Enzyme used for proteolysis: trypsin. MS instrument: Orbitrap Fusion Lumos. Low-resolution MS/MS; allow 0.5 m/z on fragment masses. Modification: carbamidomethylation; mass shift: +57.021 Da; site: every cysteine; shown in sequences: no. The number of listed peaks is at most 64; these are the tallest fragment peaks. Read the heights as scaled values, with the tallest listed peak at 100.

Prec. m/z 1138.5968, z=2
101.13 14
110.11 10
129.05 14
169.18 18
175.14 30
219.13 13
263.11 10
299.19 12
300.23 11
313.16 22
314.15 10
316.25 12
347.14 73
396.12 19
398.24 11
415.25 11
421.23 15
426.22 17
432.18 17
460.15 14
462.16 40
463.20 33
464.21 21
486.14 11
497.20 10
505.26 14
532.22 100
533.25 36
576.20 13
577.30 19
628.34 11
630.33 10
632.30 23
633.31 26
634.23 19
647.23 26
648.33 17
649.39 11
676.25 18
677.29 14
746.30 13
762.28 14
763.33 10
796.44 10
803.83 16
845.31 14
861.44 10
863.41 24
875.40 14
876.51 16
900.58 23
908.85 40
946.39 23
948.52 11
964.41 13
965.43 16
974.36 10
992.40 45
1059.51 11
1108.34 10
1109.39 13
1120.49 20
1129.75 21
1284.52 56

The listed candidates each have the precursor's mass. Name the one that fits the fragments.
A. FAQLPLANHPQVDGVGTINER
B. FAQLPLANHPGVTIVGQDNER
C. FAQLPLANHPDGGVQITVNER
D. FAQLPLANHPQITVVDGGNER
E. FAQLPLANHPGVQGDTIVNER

Best fit: D

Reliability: confident
Annotated peaks: imm. H at 110.11, y1 at 175.14, b2 at 219.13, b3 at 347.14, a4 at 432.18, b4 at 460.15, y5 at 532.22, y5 isotope at 533.25, y6 at 647.23, y7 at 746.30, y15++ at 803.83, y8 at 845.31, y17++ at 908.85, y9 at 946.39, a9 at 964.41, y18++ at 965.43, b9 at 992.40, y10 at 1059.51, parent-H2O++ at 1129.75, y12 at 1284.52